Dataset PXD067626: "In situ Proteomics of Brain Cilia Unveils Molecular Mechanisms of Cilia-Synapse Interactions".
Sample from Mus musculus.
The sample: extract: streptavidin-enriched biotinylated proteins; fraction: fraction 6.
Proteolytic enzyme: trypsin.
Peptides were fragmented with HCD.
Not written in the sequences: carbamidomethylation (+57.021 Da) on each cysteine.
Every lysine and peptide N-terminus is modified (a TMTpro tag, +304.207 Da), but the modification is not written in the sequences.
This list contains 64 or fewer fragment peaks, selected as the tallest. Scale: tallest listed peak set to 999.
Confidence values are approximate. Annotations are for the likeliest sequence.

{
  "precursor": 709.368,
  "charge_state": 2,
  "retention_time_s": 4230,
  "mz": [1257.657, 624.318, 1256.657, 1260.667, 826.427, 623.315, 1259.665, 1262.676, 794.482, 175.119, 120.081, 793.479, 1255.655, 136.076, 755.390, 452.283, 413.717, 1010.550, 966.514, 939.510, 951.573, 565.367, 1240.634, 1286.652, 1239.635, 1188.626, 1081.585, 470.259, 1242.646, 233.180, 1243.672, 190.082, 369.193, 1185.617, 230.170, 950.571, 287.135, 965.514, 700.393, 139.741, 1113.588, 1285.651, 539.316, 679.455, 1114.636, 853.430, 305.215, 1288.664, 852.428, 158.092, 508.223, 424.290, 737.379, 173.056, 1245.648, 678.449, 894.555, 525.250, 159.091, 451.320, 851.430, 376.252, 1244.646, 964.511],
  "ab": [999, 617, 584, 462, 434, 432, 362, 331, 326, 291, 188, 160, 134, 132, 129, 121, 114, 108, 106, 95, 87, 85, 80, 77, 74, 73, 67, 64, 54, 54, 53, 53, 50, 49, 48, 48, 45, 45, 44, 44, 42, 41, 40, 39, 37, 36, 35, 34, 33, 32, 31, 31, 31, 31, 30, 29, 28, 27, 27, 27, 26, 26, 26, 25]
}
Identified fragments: 190.082 y2 +GN; 376.252 b1 +A; 539.316 b2 +Y; 755.390 b4 +SE; 826.427 b5 +A; 939.510 b6 +L; 1010.550 b7 +A; 1081.585 b8 +A; 173.056 y2-NH3; 737.379 b4-H2O; 120.081 imm. F; 136.076 imm. Y; 305.215 whole tag
Possible peptides:
* AYSEALAAFGN	confident, 99%
Modifications: only the fixed ones | Monoisotopic mass: 1416.7210 Da | Backbone bonds with an ion: 8 of 10 | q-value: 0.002 | Neutral mass: 1416.721 Da | Cleavage: one end was not made by the enzyme